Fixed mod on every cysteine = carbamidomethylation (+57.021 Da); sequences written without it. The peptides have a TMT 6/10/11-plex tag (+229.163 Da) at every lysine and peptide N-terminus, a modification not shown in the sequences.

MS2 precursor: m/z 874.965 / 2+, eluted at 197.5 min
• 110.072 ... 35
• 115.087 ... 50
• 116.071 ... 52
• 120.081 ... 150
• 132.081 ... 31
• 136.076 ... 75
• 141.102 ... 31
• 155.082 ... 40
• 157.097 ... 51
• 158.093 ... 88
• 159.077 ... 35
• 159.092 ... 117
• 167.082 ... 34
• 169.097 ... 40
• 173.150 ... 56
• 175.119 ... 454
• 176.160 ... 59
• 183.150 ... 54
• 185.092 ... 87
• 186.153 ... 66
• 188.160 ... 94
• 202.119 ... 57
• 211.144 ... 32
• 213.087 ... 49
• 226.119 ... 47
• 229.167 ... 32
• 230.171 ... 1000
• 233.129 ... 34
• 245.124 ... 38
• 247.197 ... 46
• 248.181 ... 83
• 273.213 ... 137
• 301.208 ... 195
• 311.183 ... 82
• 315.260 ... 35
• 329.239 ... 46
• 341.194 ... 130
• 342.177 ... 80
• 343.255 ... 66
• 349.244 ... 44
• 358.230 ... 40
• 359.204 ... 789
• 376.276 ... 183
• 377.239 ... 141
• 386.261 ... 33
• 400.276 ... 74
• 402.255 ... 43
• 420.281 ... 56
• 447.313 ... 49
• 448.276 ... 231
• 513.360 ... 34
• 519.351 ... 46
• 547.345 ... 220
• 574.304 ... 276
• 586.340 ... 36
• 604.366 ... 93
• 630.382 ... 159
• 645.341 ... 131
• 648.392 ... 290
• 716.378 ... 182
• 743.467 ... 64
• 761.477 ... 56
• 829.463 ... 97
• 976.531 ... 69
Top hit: ATGDAAIFWLDPSR - 99%
PTMs: only the fixed ones | Elemental formula: C77[13C]4H122N19[15N]O23 | Calculated mass: 1747.9096 Da | Intensity explained: 58% | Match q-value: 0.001 | From protein: Isocitrate dehydrogenase, NADP-dependent (IDH1, R1CPY1) | Protein positions: 514-527 | Order not fixed by the main ion series: G3-D4, W9-D11, P12-S13
Ion assignments:
120.081  imm(F)
157.097  internal PS-CO
158.093  y_1-NH3
159.077  internal TG
159.092  imm(W)
167.082  internal PS-H2O
175.119  y_1
185.092  internal PS
213.087  internal DP
230.171  cleaved tag
245.124  y_2-NH3
273.213  a_1
301.208  b_1
341.194  y_3-H2O
342.177  y_3-NH3
359.204  y_3
402.255  b_2
574.304  b_4
645.341  b_5
716.378  b_6
829.463  b_7
976.531  b_8

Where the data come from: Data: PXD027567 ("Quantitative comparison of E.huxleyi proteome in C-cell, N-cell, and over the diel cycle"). The sample under study is from Emiliania huxleyi. Digestion was done with trypsin. MS2 spectra: HCD, acquired on Q Exactive HF.